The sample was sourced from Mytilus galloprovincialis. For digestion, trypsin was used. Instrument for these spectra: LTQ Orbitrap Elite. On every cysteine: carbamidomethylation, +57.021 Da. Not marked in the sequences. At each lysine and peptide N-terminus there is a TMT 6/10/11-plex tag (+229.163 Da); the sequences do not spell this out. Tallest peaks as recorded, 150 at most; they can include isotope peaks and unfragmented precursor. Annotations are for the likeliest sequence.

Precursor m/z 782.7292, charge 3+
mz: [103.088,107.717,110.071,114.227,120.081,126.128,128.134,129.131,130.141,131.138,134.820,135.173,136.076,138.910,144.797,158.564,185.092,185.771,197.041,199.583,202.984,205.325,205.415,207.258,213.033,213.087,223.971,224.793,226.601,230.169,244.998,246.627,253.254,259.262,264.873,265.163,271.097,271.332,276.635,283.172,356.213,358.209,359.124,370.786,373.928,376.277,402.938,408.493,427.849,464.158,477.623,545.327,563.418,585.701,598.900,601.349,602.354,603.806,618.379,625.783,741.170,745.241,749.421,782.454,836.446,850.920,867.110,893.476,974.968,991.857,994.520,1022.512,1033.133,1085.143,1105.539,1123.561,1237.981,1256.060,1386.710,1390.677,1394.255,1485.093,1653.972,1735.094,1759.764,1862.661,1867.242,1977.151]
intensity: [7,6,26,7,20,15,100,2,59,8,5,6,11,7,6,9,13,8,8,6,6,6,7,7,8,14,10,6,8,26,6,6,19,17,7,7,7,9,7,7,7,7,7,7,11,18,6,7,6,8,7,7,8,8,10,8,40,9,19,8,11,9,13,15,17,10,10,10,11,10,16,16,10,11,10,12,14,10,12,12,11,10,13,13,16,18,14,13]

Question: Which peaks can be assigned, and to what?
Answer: F immonium = 120.081, tag reporter = 126.128, tag reporter = 128.134, tag reporter = 129.131, tag reporter = 130.141, tag reporter = 131.138, Y immonium = 136.076, intact tag = 230.169, y1 = 376.277, y3-NH3 = 601.349, b3 = 602.354, y8-NH3++ = 603.806, y3 = 618.379, b4 = 749.421, b5 = 836.446, b6 = 893.476, a7 = 994.520, b7 = 1022.512, b8 = 1123.561

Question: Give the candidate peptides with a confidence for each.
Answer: WSVFSGETTPDEYNQK
How sure: almost certain, 99%

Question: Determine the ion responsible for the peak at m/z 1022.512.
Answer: The peak at m/z 1022.512 is b7: the first 7 residues (WSVFSGE), charge 1+.

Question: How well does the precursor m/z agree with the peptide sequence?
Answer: The expected m/z is 782.7267, making the error +3.3 ppm.